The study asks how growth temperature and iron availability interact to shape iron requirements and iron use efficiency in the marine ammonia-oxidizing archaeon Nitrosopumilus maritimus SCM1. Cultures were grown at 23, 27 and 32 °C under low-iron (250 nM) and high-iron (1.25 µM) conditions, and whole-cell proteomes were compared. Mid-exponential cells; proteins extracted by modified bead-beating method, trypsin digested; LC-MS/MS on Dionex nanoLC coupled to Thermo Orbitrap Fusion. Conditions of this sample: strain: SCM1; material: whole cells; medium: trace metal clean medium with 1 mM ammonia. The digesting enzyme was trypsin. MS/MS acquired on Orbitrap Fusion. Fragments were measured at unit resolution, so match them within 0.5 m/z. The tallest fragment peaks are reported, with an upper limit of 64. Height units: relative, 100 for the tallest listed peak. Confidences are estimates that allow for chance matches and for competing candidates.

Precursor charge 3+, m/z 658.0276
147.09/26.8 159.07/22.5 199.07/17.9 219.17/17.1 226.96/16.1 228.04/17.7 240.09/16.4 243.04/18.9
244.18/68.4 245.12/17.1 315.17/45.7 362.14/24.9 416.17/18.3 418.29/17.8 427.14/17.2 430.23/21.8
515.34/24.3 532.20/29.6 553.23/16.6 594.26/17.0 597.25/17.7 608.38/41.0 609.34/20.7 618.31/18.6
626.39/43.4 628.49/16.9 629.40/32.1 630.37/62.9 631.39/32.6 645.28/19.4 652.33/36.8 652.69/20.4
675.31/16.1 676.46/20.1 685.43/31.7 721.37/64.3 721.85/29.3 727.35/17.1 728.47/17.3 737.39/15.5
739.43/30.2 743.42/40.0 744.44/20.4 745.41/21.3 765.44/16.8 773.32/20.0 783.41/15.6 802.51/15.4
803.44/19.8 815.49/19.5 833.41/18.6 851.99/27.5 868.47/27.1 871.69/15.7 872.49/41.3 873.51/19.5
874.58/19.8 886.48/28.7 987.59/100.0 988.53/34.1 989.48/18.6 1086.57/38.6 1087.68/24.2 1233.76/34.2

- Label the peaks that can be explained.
  147.09 y1
240.09 b2-H2O
244.18 y2
315.17 y3
515.34 y5
608.38 b6-H2O or y11-H2O^2
626.39 b6
630.37 y6
631.39 y6 M+1
652.33 parent-H2O^3
739.43 b7
743.42 y7
744.44 y7 M+1
868.47 b8-H2O
872.49 y8
873.51 y8 M+1
886.48 b8
987.59 y9
988.53 y9 M+1
1086.57 y10
1087.68 y10 M+1
1233.76 y11

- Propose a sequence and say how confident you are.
  EKAPSIIFVDEIDSIAPK - 0.99

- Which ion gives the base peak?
  m/z 987.59 is labelled y9, which refers to the last 9 residues (DEIDSIAPK), charge 1+.

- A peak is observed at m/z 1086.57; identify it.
  Identity of m/z 1086.57: y10 - the last 10 residues (VDEIDSIAPK), charge 1+.